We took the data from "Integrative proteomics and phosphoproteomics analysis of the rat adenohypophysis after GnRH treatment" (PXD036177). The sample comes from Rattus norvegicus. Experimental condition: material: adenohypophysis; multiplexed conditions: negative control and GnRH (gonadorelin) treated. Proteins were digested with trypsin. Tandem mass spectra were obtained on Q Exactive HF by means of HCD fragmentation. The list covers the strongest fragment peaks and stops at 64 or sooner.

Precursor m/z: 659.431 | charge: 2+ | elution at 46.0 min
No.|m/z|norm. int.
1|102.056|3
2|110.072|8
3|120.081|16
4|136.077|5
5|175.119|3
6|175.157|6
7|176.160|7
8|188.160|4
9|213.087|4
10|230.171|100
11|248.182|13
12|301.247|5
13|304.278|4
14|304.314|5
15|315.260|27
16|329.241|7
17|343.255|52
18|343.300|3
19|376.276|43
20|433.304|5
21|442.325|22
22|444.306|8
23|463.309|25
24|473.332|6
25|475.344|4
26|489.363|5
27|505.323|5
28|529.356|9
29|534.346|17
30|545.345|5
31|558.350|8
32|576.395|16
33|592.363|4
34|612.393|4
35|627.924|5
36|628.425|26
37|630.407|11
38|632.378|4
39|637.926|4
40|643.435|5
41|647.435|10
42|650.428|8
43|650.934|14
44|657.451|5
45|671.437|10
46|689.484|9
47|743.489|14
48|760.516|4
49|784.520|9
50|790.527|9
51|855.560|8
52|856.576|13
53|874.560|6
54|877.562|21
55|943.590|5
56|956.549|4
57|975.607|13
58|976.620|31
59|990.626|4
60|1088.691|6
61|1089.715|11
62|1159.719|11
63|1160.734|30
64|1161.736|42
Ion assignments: {"y1 +K(tmt)": 376.276, "y2 +S": 463.309, "y3 +A": 534.346, "y4 +L": 647.435, "y5 +L": 760.516, "y6 +N": 874.560, "y7 +T": 975.607, "b1 +(tmt)-L": 343.255, "b2 +T": 444.306, "b3 +N": 558.350, "b4 +L": 671.437, "b5 +L": 784.520, "b6 +A": 855.560, "y4-NH3": 630.407, "y5-NH3": 743.489, "a1": 315.260, "a4": 643.435, "parent-H2O²⁺": 650.428, "tag ion": 230.171}
Candidates:
1. (tmt)-LTNLLASK(tmt) 0.99
Modified residues: a TMT 6/10/11-plex tag on the N-terminus and a TMT 6/10/11-plex tag on K8
Monoisotopic mass: 1316.8433 Da
Explained intensity: 47%
Bonds covered: 7 of 7
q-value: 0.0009
Protein: Tetratricopeptide repeat protein 5 (Ttc5, Q5BK48)
Precursor neutral mass: 1316.847 Da
Order not fixed by the main ion series: none